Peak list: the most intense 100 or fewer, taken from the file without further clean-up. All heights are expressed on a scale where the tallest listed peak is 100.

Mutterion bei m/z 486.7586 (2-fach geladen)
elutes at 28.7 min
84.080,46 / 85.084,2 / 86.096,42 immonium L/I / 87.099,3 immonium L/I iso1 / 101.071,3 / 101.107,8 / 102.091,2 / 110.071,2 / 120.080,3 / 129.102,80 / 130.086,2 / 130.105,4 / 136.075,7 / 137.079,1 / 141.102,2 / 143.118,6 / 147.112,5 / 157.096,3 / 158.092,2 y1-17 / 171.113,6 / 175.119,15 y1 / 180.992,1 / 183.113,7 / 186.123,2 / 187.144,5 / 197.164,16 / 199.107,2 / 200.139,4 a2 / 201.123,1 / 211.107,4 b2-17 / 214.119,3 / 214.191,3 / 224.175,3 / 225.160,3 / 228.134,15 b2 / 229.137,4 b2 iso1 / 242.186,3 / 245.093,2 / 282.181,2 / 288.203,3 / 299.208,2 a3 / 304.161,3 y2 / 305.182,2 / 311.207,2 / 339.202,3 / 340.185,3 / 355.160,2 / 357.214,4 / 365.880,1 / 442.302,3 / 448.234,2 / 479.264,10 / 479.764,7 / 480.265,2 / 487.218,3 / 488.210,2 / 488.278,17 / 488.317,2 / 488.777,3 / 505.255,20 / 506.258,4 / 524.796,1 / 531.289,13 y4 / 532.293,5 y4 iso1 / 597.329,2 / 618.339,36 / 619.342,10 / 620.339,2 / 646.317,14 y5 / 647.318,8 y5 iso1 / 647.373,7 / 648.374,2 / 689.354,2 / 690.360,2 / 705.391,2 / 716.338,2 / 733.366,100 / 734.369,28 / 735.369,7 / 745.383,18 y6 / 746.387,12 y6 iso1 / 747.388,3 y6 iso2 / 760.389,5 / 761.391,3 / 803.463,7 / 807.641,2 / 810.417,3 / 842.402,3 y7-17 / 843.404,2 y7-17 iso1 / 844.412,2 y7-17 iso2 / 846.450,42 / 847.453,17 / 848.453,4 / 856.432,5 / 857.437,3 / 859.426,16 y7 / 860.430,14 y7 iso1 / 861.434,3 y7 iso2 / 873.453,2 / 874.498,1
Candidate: INVDNIER (99%)
Mods: none | Elemental formula: C40H69N13O15 | Precursor error: -1.0 ppm | Bond coverage: 6 of 7 | Observed mass: 971.503 Da | Residues the ladder does not order: N5-I6
Probable co-eluting peptide: VAGVGVSVTGK (2+), giving y1 147.112, b2 171.113, y3 305.182, y7 647.373, y9 803.463, y10 874.498

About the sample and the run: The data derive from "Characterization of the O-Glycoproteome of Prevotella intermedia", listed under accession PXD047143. Taxonomy: Prevotella intermedia ATCC 25611 = DSM 20706. Protein digestion was performed with trypsin. Data acquired on Orbitrap Fusion Lumos.